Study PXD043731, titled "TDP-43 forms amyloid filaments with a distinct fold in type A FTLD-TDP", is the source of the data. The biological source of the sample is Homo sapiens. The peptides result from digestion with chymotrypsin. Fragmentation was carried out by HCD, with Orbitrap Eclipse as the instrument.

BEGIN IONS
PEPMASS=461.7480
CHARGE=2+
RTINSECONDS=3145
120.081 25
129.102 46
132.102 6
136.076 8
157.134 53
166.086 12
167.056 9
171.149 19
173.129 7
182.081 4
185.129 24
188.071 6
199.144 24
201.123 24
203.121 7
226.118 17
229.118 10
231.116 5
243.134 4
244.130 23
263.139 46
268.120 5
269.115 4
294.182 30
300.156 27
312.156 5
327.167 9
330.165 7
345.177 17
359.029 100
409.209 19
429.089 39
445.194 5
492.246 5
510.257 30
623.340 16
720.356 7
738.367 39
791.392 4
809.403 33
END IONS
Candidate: LADITDKF
ID confidence: 99%
Competing matches: n/a
Molecular formula: C42H67N9O14; Calculated mass: 921.4807 Da; Mass error: +0.8 ppm; Cleavages seen: 7 of 7; Species: Homo sapiens; Precursor neutral mass: 921.481 Da; Order taken from the database: none
Labelled peaks: {"y1 +F": 166.086, "y2 +K": 294.182, "y3 +D": 409.209, "y4 +T": 510.257, "y5 +I": 623.340, "y6 +D": 738.367, "y7 +A": 809.403, "b2 +LA": 185.129, "b3 +D": 300.156, "y4-18": 492.246, "y6-18": 720.356, "y7-18": 791.392, "a2": 157.134, "internal-DI-28": 201.123, "internal-DI": 229.118, "internal-DK": 244.130, "internal-DIT-18": 312.156, "internal-TDK-18": 327.167, "internal-DIT": 330.165, "internal-TDK": 345.177, "internal-DITD": 445.194, "immonium F": 120.081}